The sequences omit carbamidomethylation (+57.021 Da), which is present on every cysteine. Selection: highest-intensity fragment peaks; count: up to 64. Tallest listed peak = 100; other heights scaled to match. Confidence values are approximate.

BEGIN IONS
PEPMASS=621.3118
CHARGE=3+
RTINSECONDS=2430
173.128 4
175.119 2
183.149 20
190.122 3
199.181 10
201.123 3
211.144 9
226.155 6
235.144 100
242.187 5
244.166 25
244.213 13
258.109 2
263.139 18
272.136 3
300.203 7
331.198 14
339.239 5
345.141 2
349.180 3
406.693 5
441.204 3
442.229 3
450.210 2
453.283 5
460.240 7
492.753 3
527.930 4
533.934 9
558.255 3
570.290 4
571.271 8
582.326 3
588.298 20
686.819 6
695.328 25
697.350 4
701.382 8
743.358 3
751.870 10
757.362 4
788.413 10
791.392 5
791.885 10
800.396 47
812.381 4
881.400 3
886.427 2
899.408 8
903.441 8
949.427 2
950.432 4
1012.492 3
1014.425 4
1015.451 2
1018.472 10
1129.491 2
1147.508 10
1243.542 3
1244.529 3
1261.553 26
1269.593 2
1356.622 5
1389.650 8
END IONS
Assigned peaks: 244.166 (y2); 331.198 (y3); 460.240 (y4); 588.298 (y5); 701.382 (y6); 788.413 (y7); 903.441 (y8); 1018.472 (y9); 1147.508 (y10); 1261.553 (y11); 1389.650 (y12); 695.328 (y12++); 751.870 (y13++); 800.396 (y14++); 533.934 (y14+++); 263.139 (b2); 226.155 (y2-H2O); 442.229 (y4-H2O); 570.290 (y5-H2O); 571.271 (y5-NH3); 1129.491 (y10-H2O); 1243.542 (y11-H2O); 1244.529 (y11-NH3); 686.819 (y12-NH3++); 743.358 (y13-NH3++); 791.392 (y14-H2O++); 791.885 (y14-NH3++); 757.362 (b13-H2O++); 235.144 (a2); 173.128 (internal SI-CO); 183.149 (internal PL-CO); 201.123 (internal SI); 211.144 (internal PL); 242.187 (internal LK); 258.109 (internal QE); 339.239 (internal PLK); 345.141 (internal QES); 453.283 (internal PLKN); 582.326 (internal PLKNE); 697.350 (internal PLKNED)
Candidate peptides:
* YVPLKNEDDSIQESPK	99%
Modifications: none
Molecular formula: C81H128N20O30
Calculated mass: 1860.9105 Da
From protein: Transmembrane protein (EHI_138950, C4M4I6)
Order not shown by the fragments: Y1-V2, P15-K16

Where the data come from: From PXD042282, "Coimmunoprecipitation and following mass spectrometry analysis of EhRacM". The sample material stems from Entamoeba histolytica HM-1:IMSS. Sample conditions: strain: HM-1:IMSS; material: trophozoites; genotype: empty vector (pEhEx-HA mock); treatment: DSP crosslinking; medium: BIS medium; extract: anti-HA co-immunoprecipitation eluate. Enzyme used for proteolysis: trypsin. Acquired on Orbitrap Fusion Lumos.